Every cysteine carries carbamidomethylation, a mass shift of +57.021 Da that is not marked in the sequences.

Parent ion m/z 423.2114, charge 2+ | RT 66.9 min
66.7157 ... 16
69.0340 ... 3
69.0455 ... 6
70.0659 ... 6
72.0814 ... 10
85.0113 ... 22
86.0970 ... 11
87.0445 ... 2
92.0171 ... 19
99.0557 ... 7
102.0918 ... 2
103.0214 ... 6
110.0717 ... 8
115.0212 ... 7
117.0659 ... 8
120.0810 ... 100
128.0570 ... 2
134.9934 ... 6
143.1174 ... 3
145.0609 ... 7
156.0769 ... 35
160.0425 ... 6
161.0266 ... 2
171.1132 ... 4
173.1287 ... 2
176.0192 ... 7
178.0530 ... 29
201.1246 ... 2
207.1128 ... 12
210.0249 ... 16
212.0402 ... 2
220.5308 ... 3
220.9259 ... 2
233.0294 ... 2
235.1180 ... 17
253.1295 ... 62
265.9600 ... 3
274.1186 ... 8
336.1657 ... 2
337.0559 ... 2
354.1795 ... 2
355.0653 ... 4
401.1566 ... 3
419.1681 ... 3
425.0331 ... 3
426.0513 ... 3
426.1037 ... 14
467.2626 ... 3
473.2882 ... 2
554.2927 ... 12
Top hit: GSFSLTPH
ID confidence: very strong
Other possibilities: nothing close
Modified residues: none; Molecular formula: C38H56N10O12; Bond coverage: 6 of 7; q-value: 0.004; Measured neutral mass: 844.408 Da; Specificity: one end was not made by the enzyme
Marked peaks: 156.0769 y1, 253.1295 y2, 354.1795 y3, 467.2626 y4, 554.2927 y5, 145.0609 b2, 235.1180 y2-H2O, 336.1657 y3-H2O, 274.1186 b3-H2O, 117.0659 a2, 173.1287 int. SL-CO, 201.1246 int. SL, 70.0659 P immonium, 86.0970 L/I immonium, 110.0717 H immonium, 120.0810 F immonium

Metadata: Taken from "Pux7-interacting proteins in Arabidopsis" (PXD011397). The sample analysed here came from Arabidopsis thaliana. Conditions of this sample: material: seedlings; medium: liquid GM medium; extract: GFP-Trap pull-down eluate. The proteins had been digested by trypsin. These are HCD spectra acquired on Q Exactive.